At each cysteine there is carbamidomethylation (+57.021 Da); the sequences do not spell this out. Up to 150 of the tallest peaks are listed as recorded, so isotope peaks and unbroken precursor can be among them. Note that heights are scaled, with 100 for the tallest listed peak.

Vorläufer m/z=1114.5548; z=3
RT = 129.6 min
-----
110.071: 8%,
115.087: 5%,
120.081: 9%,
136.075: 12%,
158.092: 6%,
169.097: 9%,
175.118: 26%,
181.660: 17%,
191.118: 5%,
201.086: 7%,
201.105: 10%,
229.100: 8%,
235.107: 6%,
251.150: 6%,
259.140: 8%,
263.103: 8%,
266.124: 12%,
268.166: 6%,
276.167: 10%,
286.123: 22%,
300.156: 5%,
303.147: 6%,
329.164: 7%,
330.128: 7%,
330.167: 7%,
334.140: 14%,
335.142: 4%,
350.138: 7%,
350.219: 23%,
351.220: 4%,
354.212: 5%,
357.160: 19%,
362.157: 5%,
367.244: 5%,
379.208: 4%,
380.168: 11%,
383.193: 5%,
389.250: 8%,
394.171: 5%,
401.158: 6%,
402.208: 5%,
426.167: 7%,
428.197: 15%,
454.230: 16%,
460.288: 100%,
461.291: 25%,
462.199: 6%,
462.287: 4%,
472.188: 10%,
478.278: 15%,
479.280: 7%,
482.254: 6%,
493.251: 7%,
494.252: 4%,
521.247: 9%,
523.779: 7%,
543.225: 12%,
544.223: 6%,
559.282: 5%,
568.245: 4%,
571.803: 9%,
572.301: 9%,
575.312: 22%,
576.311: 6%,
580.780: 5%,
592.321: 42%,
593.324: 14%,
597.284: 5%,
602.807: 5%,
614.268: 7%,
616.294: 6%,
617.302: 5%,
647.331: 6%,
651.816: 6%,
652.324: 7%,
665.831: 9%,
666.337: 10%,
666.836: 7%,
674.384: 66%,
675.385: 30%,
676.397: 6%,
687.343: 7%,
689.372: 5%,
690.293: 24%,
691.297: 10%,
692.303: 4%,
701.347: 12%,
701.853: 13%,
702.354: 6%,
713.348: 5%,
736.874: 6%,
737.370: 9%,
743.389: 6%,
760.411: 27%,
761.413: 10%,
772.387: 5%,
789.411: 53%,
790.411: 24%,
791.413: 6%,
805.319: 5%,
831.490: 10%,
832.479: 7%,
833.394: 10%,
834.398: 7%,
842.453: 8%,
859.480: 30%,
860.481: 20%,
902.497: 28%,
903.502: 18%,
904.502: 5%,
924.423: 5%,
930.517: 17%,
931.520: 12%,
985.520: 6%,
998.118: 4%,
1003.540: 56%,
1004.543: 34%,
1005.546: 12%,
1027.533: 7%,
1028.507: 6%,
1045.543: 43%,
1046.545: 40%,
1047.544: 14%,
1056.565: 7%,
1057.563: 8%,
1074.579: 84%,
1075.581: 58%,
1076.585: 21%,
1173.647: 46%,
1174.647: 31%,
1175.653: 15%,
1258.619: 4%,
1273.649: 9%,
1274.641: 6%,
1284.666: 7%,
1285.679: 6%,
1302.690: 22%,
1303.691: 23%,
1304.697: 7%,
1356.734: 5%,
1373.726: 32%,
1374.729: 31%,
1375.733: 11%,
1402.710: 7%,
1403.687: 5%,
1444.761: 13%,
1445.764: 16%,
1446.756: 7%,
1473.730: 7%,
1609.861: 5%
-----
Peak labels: {"175.118": "y1", "276.167": "y2", "389.250": "y3", "460.288": "y4", "575.312": "y5", "674.384": "y6", "789.411": "y7", "902.497": "y8", "1003.540": "y9", "1074.579": "y10", "1173.647": "y11", "1302.690": "y12", "1373.726": "y13", "1444.761": "y14", "350.219": "b3", "478.278": "b4", "592.321": "b5", "689.372": "b6", "760.411": "b7", "859.480": "b8", "930.517": "b9", "1045.543": "b10", "571.803": "b11++", "665.831": "b13++", "701.347": "b14++", "736.874": "b15++", "158.092": "y1-NH3", "259.140": "y2-NH3", "772.387": "y7-NH3", "1056.565": "y10-H2O", "743.389": "b7-NH3", "842.453": "b8-NH3", "1027.533": "b10-H2O", "1028.507": "b10-NH3", "831.490": "a8", "169.097": "PA internal", "201.086": "AE internal", "201.105": "PM-CO internal", "229.100": "PM internal", "235.107": "YA internal", "251.150": "LH internal", "263.103": "FD internal", "266.124": "HQ internal", "268.166": "PAV internal", "286.123": "PMG internal", "300.156": "AEV internal", "330.128": "DVD internal", "330.167": "TID internal", "334.140": "AFD internal", "350.138": "DYA internal", "357.160": "PMGA internal", "379.208": "LHQ internal", "380.168": "HQN internal", "383.193": "VADP internal", "426.167": "FDY internal", "428.197": "PMGAA internal", "454.230": "PAVAD internal", "493.251": "LHQN internal", "110.071": "imm. H", "120.081": "imm. F", "136.075": "imm. Y", "335.142": "AFD internal 13C", "351.220": "b3 13C", "461.291": "y4 13C", "479.280": "b4 13C", "494.252": "LHQN internal 13C", "572.301": "b11++ 13C", "576.311": "y5 13C", "593.324": "b5 13C", "666.337": "b13++ 13C", "666.836": "b13++ 13C2", "675.385": "y6 13C", "701.853": "b14++ 13C", "702.354": "b14++ 13C2", "737.370": "b15++ 13C", "761.413": "b7 13C", "790.411": "y7 13C", "791.413": "y7 13C2", "860.481": "b8 13C", "903.502": "y8 13C", "904.502": "y8 13C2", "931.520": "b9 13C", "1004.543": "y9 13C", "1005.546": "y9 13C2", "1046.545": "b10 13C", "1047.544": "b10 13C2", "1057.563": "y10-H2O 13C", "1075.581": "y10 13C", "1076.585": "y10 13C2", "1174.647": "y11 13C", "1175.653": "y11 13C2", "1303.691": "y12 13C", "1304.697": "y12 13C2", "1374.729": "y13 13C", "1375.733": "y13 13C2", "1445.764": "y14 13C", "1446.756": "y14 13C2"}
Putative IDs:
1) VLHQNPAVADPMGAAFDYAAEVATIDVDALTR | 99%
Error: +0.8 ppm
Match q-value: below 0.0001
Residues whose order the peaks leave open: V1-H3, M12-G13, F16-Y18

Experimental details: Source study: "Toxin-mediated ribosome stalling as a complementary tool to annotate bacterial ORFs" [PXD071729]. Sample: Mycobacterium tuberculosis H37Rv. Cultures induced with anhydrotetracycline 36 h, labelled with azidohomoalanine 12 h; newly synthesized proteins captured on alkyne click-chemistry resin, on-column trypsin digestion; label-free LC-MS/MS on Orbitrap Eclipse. The peptides come from proteins digested with trypsin. These spectra were measured on Orbitrap Eclipse.